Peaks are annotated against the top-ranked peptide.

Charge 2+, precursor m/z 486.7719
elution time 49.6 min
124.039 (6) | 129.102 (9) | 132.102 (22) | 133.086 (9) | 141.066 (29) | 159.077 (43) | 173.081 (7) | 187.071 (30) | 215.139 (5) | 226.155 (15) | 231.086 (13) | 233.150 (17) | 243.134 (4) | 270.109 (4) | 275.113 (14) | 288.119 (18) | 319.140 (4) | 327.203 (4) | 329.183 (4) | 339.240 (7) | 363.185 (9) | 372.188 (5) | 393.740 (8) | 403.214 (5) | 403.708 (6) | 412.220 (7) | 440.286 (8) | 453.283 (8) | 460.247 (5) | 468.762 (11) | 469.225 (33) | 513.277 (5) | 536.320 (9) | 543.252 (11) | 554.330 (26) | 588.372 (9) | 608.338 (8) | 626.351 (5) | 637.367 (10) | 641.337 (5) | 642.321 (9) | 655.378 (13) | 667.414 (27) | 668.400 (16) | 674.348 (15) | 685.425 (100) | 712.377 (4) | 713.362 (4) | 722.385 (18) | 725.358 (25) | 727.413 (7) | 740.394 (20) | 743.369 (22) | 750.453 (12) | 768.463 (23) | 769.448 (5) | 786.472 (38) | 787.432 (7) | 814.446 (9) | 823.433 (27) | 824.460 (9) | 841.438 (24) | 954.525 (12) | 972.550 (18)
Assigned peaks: y1 132.102, a2 159.077, b2 187.071, y2-H2O 215.139, PK internal 226.155, y2 233.150, b3-H2O 270.109, b3 288.119, TPK internal 327.203, y3-H2O 329.183, PKI internal 339.240, y7++ 393.740, b8-H2O++ 412.220, TPKI internal 440.286, PKIN internal 453.283, PKINT internal 554.330, y5 588.372, b6-H2O 608.338, b6 626.351, y6-H2O 667.414, y6-NH3 668.400, y6 685.425, b7-H2O 722.385, b7 740.394, y7-H2O 768.463, y7-NH3 769.448, y7 786.472, b8-H2O 823.433, b8 841.438
Leading candidate: GETPKINTL - 0.99
PTMs: none
Chemical formula: C42H73N11O15
Precursor error: +0.5 ppm
Protein match: Interferon-inducible protein AIM2 (AIM2, O14862)
Protein positions: 247-255
Organism: Homo sapiens
Observed mass: 971.529 Da

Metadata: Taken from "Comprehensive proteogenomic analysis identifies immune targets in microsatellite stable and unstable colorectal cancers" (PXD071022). The sample derives from Homo sapiens. Sample details: material: primary tumor tissue (large intestine); clinical group: colorectal adenocarcinoma; extract: HLA class I peptides (W6/32 immunoprecipitation). Enzyme field: none; sample not digested. What were the spectra measured on? Orbitrap Ascend.